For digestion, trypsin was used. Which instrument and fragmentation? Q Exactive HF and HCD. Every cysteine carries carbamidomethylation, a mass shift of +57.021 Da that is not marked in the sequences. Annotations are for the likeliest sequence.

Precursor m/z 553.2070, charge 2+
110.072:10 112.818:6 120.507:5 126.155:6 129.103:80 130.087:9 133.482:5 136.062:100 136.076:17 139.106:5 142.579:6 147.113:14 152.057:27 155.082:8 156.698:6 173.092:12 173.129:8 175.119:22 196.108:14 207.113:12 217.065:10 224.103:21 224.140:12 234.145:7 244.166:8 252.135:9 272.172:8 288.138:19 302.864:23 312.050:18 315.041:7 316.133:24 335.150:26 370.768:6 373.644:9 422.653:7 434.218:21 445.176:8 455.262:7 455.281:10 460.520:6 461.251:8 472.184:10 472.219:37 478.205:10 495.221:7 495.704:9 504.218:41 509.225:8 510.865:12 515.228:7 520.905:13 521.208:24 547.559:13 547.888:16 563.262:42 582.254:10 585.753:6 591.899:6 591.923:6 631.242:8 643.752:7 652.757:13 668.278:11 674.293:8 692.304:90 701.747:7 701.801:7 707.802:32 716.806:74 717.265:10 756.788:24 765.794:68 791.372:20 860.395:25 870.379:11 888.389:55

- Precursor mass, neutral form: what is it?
  By the relation M = (m/z − 1.00728) × 2, M is 1104.399 Da.

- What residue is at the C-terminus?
  R = arginine.

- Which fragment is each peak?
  {"y5": 692.304, "y4": 563.262, "precursor-H3PO4(2+)": 504.218, "y2": 335.150, "y7-H3PO4": 860.395, "precursor-CH4SO(2+)": 521.208, "b3-H3PO4": 316.133, "y1": 175.119, "y3": 434.218, "y6": 791.372, "b2-H3PO4": 217.065, "b4-H3PO4": 445.176, "y5-H2O": 674.293, "b2": 315.041}

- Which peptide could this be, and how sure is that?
  M[Oxidation]S[Phospho]VEEVCR [99%]

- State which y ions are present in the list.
  y1, y2, y3, y4, y5 and y6.

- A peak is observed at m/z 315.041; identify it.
  m/z 315.041 = b2; the first 2 residues (MS), charge 1+.

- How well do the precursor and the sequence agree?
  The calculated m/z is 553.2063, so the error is +1.2 ppm.

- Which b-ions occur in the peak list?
  b2.